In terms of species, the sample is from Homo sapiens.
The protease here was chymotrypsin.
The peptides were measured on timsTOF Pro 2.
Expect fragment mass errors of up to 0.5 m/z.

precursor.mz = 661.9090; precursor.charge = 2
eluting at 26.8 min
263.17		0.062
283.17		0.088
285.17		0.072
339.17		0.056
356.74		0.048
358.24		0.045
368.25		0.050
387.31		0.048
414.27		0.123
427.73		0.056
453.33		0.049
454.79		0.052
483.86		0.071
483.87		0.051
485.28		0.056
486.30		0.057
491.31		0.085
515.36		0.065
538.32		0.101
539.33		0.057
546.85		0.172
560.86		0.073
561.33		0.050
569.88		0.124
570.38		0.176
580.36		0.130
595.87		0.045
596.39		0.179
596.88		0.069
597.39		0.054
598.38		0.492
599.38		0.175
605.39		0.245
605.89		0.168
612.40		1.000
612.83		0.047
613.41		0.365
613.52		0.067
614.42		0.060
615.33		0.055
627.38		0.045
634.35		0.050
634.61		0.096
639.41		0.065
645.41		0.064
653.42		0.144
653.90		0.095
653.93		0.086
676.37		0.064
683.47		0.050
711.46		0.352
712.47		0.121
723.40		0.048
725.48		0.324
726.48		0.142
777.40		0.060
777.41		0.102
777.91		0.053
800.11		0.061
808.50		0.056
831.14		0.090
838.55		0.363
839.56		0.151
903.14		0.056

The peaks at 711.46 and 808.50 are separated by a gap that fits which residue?
Gap 97.04: proline (P), residue mass 97.05.

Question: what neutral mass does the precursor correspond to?
First m/z − 1.00728, then × 2: 1321.803 Da.

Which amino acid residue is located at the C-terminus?
That is leucine or isoleucine (L/I).

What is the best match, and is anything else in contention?
  LAGDKLLPQRVL [99%]

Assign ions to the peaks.
387.31: y3 | 515.36: y4 | 612.40: y5 | 725.48: y6 | 838.55: y7 | 483.86: y8^2 | 569.88: y10^2 | 605.39: y11^2 | 485.28: b5 | 598.38: b6 | 711.46: b7 | 808.50: b8 | 546.85: b10^2 | 339.17: b4-H2O | 580.36: b6-H2O | 683.47: a7 | 596.39: b11^2 or y11-H2O^2 | 599.38: b6 13C | 712.47: b7 13C | 726.48: y6 13C | 839.56: y7 13C

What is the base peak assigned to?
The ion at m/z 612.40 is y5, corresponding to the last 5 residues (PQRVL), charge 1+.

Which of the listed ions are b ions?
b5, b6, b7, b8 and b10.

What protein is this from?
Moesin (MSN, P26038), residues 147 to 158.

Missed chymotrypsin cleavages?
n = 2; after L1 and L6.